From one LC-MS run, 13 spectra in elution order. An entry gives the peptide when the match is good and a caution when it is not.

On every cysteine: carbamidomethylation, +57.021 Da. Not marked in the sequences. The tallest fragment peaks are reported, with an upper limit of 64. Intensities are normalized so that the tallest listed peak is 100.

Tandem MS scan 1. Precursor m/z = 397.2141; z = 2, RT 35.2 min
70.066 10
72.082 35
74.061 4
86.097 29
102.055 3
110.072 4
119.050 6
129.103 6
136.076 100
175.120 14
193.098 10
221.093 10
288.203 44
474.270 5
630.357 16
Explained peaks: y1 at 175.120 | y2 at 288.203 | y4 at 474.270 | y6 at 630.357 | b2 at 221.093 | a2 at 193.098 | immonium V at 72.082 | immonium L/I at 86.097 | immonium Y at 136.076
Possible sequences:
  YGVADLR	0.99

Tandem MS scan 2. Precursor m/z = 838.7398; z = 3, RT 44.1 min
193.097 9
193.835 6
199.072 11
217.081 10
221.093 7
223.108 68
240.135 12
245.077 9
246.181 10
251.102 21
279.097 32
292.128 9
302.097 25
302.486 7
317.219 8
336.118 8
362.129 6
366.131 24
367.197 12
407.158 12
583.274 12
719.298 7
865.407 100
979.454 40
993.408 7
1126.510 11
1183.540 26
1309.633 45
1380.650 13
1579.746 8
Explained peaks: y2 at 246.181 | y3 at 317.219 | y12 at 1309.633 | y13 at 1380.650 | y15 at 1579.746 | b3 at 292.128 | b4 at 407.158 | b8-H2O at 719.298 | b23-NH3++ at 1126.510 | internal-GYD at 336.118
Possible sequences:
  AGYDTAGTVVAQAPEHESENVAAVK	0.90
Probably mixed in: SYDEGFNPNATDGYK, charge 2, m/z 839.36; its peaks: b2 at 251.102 | b3 at 366.131 | y3 at 367.197 | y5 at 583.274 | y8 at 865.407 | y11 at 1183.540

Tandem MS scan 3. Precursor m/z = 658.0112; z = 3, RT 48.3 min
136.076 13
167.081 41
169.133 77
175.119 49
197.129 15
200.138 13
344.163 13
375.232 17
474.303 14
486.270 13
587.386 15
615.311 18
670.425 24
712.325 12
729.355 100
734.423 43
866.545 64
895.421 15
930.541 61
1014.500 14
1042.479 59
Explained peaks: y1 at 175.119 | y3 at 375.232 | y4 at 474.303 | y5 at 587.386 | y6 at 734.423 | y8 at 930.541 | b4 at 486.270 | b5 at 615.311 | b6 at 729.355 | b9 at 1042.479 | y6-CH4SO at 670.425 | y8-CH4SO at 866.545 | b6-NH3 at 712.325 | b8-H2O at 895.421 | internal-PV-CO at 169.133 | internal-PV at 197.129 | internal-PVM(ox) at 344.163
Possible sequences:
  SRIEENPSEPVM(ox)LVTVR	0.99

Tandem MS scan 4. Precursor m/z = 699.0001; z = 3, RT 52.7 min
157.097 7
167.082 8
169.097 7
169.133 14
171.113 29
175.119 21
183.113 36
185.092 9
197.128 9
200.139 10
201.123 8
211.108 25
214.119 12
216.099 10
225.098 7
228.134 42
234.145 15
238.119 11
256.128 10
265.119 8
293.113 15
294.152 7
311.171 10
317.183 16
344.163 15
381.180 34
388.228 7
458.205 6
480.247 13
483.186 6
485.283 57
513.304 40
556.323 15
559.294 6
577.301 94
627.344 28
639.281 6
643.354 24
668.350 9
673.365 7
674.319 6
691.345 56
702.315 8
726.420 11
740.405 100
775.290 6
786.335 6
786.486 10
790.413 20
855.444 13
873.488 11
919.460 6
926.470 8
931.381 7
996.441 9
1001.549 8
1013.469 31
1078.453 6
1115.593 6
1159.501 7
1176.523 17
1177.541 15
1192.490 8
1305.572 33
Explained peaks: y2 at 234.145 | y3 at 381.180 | y4 at 480.247 | y5 at 577.301 | y6 at 691.345 | y7 at 790.413 | y8 at 919.460 | b2 at 228.134 | b6 at 668.350 | b9 at 1013.469 | b10 at 1176.523 | b11 at 1305.572 | y3-CH4SO at 317.183 | y5-CH4SO at 513.304 | y5-H2O at 559.294 | y6-CH4SO at 627.344 | y6-NH3 at 674.319 | b2-NH3 at 211.108 | b9-NH3 at 996.441 | b10-NH3 at 1159.501 | a2 at 200.139 | internal-VNP at 311.171 | internal-PVM(ox) at 344.163 | internal-NPVM(ox) at 458.205 | internal-HSEE at 483.186
Possible sequences:
  LNFGVHSEEYEVNPVM(ox)SK	0.99

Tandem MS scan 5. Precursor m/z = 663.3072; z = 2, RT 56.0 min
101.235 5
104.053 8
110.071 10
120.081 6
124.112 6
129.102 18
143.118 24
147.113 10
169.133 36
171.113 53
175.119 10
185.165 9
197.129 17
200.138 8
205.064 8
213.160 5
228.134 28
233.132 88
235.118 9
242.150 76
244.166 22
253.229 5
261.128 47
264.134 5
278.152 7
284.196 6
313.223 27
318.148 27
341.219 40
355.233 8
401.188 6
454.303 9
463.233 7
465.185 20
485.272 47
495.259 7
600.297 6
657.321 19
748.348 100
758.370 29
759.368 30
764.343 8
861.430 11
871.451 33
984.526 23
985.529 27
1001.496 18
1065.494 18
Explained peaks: y1 at 147.113 | y2 at 278.152 | y4 at 463.233 | y7 at 748.348 | y8 at 861.430 | y10 at 1065.494 | b2 at 261.128 | b3 at 318.148 | b4 at 465.185 | y1-H2O at 129.102 | y10-CH4SO at 1001.496 | b2-CH4SO at 197.129 | b4-CH4SO at 401.188 | a2 at 233.132 | immonium M at 104.053
Possible sequences:
  M(ox)LGM(ox)LPGMGQMK	0.99

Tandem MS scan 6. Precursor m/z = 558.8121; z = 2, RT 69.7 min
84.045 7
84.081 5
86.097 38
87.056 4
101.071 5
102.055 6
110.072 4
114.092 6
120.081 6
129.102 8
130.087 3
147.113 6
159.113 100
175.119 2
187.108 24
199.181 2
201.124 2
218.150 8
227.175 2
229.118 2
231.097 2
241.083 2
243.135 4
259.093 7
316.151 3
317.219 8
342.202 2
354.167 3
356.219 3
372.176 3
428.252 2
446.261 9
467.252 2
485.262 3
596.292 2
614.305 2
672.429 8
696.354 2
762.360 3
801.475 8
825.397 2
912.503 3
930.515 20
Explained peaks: y1 at 147.113 | y2 at 218.150 | y3 at 317.219 | y4 at 446.261 | y6 at 672.429 | y7 at 801.475 | y8 at 930.515 | b2 at 187.108 | b3 at 316.151 | y1-H2O at 129.102 | y1-NH3 at 130.087 | y2-NH3 at 201.124 | y4-H2O at 428.252 | y8-H2O at 912.503 | a2 at 159.113 | internal-LL-CO at 199.181 | internal-LL at 227.175 | internal-VE at 229.118 | internal-EE-CO at 231.097 | internal-EE-H2O at 241.083 | internal-EL at 243.135 | internal-EE at 259.093 | internal-LEV at 342.202 | internal-EEL-H2O at 354.167 | internal-ELL at 356.219 | internal-EEL at 372.176 | internal-EELL at 485.262 | immonium E-H2O at 84.045 | immonium K-NH3 at 84.081 | immonium L/I at 86.097 | immonium E at 102.055
Possible sequences:
  SVEELLEVAK	0.99

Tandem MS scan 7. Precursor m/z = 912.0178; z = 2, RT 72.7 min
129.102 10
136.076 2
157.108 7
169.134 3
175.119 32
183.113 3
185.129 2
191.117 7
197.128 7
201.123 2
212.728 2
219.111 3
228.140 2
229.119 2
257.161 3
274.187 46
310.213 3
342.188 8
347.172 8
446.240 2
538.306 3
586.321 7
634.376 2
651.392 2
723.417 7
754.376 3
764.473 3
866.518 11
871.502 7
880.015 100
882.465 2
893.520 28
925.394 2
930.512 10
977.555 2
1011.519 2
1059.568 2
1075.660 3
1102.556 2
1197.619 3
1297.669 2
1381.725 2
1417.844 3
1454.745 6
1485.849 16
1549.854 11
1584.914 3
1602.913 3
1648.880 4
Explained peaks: y1 at 175.119 | y2 at 274.187 | y8 at 930.512 | y9 at 1059.568 | b3 at 342.188 | b5 at 538.306 | b6 at 651.392 | b7 at 764.473 | b8 at 893.520 | b14 at 1549.854 | b15 at 1648.880 | y1-H2O at 157.108 | y2-NH3 at 257.161 | y13-CH4SO at 1417.844 | y15-CH4SO at 1602.913 | b6-NH3 at 634.376 | b14-CH4SO at 1485.849 | b15-CH4SO at 1584.914 | precursor-CH4SO++ at 880.015 | internal-PVL at 310.213
Possible sequences:
  RANPVLLEPLM(ox)AVEVR	0.90

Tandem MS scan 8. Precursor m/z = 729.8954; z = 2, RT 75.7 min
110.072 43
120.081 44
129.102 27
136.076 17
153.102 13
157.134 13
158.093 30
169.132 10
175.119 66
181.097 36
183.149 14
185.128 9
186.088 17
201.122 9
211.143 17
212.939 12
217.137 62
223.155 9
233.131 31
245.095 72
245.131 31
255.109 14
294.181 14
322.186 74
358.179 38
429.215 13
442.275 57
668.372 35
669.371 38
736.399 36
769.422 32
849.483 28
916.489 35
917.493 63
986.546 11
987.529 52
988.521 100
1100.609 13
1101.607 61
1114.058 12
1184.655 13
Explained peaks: y1 at 175.119 | y2 at 322.186 | y6 at 736.399 | y7 at 849.483 | y8 at 986.546 | b2 at 245.131 | y1-NH3 at 158.093 | a2 at 217.137 | immonium H at 110.072 | immonium F at 120.081
Possible sequences:
  MIVEHLSLVDFR	0.90
Probably mixed in: IPM(ox)IAFTPEPGIR, charge 2, m/z 729.39; its peaks: b2 at 211.143 | b3 at 358.179 | y4 at 442.275 | y6 at 668.372 | y7 at 769.422 | y8 at 916.489 | y9 at 987.529 | y10 at 1100.609

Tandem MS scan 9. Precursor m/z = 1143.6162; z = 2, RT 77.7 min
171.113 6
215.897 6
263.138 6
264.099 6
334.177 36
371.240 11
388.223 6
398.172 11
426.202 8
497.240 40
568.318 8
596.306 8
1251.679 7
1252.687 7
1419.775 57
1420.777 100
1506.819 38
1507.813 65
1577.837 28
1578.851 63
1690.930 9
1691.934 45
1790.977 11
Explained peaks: y3 at 371.240 | y12 at 1251.679 | y14 at 1419.775 | y15 at 1506.819 | y16 at 1577.837 | y17 at 1690.930 | b2 at 171.113 | b3 at 334.177 | b4 at 497.240 | b5 at 596.306 | internal-YV at 263.138 | internal-AYY at 398.172 | internal-YYV at 426.202 | y12 M+1 at 1252.687 | y15 M+1 at 1507.813
Possible sequences:
  VAYYVIASPAGAYFTGGVKPVR	0.90

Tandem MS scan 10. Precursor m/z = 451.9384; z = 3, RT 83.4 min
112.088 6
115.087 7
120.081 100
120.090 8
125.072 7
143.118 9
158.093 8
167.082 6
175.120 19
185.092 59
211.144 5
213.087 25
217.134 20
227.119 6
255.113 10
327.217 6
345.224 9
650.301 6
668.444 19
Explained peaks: y1 at 175.120 | y3 at 345.224 | y6 at 668.444 | b2 at 213.087 | y1-NH3 at 158.093 | a2 at 185.092 | internal-PL at 211.144 | immonium R-NH3 at 112.088 | immonium F at 120.081
Possible sequences:
  DPFGIRPLILGR	0.90

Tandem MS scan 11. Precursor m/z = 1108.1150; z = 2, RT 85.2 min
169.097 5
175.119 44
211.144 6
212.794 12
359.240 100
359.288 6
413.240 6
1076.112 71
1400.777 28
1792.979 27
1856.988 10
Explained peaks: y1 at 175.119 | y3 at 359.240 | y13 at 1400.777 | b4 at 413.240 | b17 at 1856.988 | b17-CH4SO at 1792.979 | precursor-CH4SO++ at 1076.112
Possible sequences:
  LVEAVM(ox)RPSTTLNTIVDALR	0.60

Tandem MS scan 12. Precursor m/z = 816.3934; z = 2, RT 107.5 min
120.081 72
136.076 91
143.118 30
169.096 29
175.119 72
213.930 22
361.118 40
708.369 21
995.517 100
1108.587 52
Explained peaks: y1 at 175.119 | y6 at 708.369 | y9 at 995.517 | b3 at 361.118 | immonium F at 120.081 | immonium Y at 136.076
Possible sequences:
  MNDYLSSLFSLEGR	0.90

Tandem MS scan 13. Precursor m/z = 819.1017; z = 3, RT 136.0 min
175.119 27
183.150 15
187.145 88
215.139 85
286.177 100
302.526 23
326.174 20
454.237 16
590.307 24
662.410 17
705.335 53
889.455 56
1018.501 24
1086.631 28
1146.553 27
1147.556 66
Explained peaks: y1 at 175.119 | y6 at 590.307 | y7 at 705.335 | y9 at 889.455 | y10 at 1018.501 | y12 at 1146.553 | b2 at 215.139 | b3 at 286.177 | a2 at 187.145
Possible sequences:
  TLALTPAGEVLATAGAEAIDAMAAAR	0.90

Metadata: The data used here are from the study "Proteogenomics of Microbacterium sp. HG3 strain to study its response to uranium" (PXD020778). The sample comes from Microbacterium sp. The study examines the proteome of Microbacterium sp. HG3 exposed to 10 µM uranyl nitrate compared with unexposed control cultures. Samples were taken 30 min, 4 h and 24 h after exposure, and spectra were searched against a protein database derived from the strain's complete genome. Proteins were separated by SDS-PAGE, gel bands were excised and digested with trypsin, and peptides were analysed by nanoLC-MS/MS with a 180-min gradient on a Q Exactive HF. Proteins were subjected to digestion with trypsin. Recorded on Q Exactive HF.